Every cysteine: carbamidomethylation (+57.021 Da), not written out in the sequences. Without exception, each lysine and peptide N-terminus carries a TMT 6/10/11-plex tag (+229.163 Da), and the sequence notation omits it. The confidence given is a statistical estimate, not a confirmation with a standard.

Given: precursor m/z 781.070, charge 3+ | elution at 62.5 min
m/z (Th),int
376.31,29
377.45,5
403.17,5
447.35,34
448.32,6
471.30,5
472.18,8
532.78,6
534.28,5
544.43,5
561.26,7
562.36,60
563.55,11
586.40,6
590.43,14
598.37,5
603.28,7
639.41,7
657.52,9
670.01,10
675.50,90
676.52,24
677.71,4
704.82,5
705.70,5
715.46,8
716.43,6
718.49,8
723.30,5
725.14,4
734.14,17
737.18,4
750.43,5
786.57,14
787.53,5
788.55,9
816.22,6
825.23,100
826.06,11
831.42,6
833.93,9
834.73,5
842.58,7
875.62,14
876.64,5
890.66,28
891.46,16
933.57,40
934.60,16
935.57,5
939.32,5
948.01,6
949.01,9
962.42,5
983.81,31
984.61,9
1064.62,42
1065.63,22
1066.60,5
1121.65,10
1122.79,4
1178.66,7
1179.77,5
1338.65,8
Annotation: 376.31 -> y1 +K, 447.35 -> y2 +A, 562.36 -> y3 +D, 675.50 -> y4 +L, 788.55 -> y5 +I, 875.62 -> y6 +S, 639.41 -> y10++, 471.30 -> b2 +QL, 586.40 -> b3 +D, 715.46 -> b4 +E, 786.57 -> b5 +A, 933.57 -> b6 +F, 1064.62 -> b7 +M, 1121.65 -> b8 +G, 561.26 -> b8++, 1178.66 -> b9 +G, 1338.65 -> b10 +C, 670.01 -> b10++, 734.14 -> b11++ +Q, 833.93 -> b13++ +SI, 890.66 -> b14++ +L, 948.01 -> b15++ +D, 983.81 -> b16++ +A, 544.43 -> y3-H2O, 657.52 -> y4-H2O, 825.23 -> b13-H2O++, 377.45 -> y1 iso1, 448.32 -> y2 iso1, 563.55 -> y3 iso1, 676.52 -> y4 iso1, 787.53 -> b5 iso1, 876.64 -> y6 iso1, 934.60 -> b6 iso1, 1065.63 -> b7 iso1, 1122.79 -> b8 iso1, 1179.77 -> b9 iso1
Best candidate: QLDEAFMGGCQSILDAK (almost certain)
Modifications: only the fixed ones
Molecular formula: C95[13C]8H167N23[15N]2O32S2
Calculated mass: 2340.1859 Da
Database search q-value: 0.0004
Order not fixed by the main ion series: Q1-L2

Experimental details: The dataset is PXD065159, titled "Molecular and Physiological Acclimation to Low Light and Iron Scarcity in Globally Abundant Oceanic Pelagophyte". Sample organism: Pelagomonas calceolata. Sample conditions: strain: CCMP1756; material: cells; medium: Aquil synthetic seawater; mixed conditions: iron replete, deplete and resupply at high and low light, day and night, plus pooled reference; fraction: 9. Proteolysis: trypsin. MS instrument: LTQ Orbitrap Velos | fragmentation: CID. The fragment scans are low resolution (about ±0.5 m/z).